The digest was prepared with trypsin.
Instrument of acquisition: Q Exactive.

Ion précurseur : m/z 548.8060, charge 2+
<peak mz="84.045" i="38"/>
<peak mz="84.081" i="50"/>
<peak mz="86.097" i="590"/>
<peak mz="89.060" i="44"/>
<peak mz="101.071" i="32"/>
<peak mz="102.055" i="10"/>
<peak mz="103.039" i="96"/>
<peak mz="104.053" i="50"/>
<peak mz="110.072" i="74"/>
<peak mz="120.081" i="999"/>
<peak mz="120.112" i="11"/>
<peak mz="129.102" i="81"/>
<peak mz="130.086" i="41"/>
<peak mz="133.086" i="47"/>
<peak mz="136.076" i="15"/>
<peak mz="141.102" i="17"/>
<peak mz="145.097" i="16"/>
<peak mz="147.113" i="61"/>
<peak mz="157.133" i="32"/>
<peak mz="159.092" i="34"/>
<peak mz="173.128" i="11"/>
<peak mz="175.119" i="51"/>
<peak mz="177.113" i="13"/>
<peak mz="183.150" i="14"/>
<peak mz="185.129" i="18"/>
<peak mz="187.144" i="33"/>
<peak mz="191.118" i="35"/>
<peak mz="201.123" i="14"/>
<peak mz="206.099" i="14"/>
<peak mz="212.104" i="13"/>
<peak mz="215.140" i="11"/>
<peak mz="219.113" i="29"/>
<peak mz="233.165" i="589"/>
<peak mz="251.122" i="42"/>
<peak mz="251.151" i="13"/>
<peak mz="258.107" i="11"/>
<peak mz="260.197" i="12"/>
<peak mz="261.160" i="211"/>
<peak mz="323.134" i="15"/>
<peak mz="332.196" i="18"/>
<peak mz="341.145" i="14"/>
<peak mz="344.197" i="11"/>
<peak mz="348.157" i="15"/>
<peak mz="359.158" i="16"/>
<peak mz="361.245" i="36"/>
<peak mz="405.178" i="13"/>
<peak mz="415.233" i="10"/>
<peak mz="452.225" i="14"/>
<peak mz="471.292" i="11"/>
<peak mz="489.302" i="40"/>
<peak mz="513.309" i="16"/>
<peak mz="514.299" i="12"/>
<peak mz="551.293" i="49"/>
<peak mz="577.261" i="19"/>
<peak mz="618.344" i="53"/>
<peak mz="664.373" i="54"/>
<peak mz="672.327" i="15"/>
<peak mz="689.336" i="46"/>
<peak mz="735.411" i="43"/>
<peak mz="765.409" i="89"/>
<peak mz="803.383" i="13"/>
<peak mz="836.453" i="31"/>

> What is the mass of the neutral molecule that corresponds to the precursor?
Multiplying (m/z − 1.00728) by 2 gives a neutral mass of 1095.597 Da.

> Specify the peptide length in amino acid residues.
Peptide length = 9 residues.

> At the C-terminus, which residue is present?
Lysine (K).

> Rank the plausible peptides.
FLAFEQTLK, probability 99%

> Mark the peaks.
m/z 147.113: y1
m/z 260.197: y2
m/z 361.245: y3
m/z 489.302: y4
m/z 618.344: y5
m/z 765.409: y6
m/z 836.453: y7
m/z 261.160: b2
m/z 332.196: b3
m/z 129.102: y1-H2O
m/z 130.086: y1-NH3
m/z 471.292: y4-H2O
m/z 233.165: a2
m/z 157.133: internal-LA-CO
m/z 185.129: internal-LA
m/z 187.144: internal-TL-CO
m/z 191.118: internal-AF-CO
m/z 215.140: internal-TL
m/z 219.113: internal-AF
m/z 258.107: internal-EQ
m/z 341.145: internal-EQT-H2O
m/z 348.157: internal-AFE
m/z 359.158: internal-EQT
m/z 405.178: internal-FEQ
m/z 84.045: imm(E-H2O)
m/z 84.081: imm(K-NH3)
m/z 86.097: imm(L/I)
m/z 101.071: imm(Q)
m/z 102.055: imm(E)
m/z 120.081: imm(F)

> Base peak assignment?
m/z 120.081 is identified as imm(F), representing the immonium ion of phenylalanine.

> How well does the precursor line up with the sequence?
A theoretical m/z of 548.8055 puts the error at +0.9 ppm.

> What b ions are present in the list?
b2 and b3.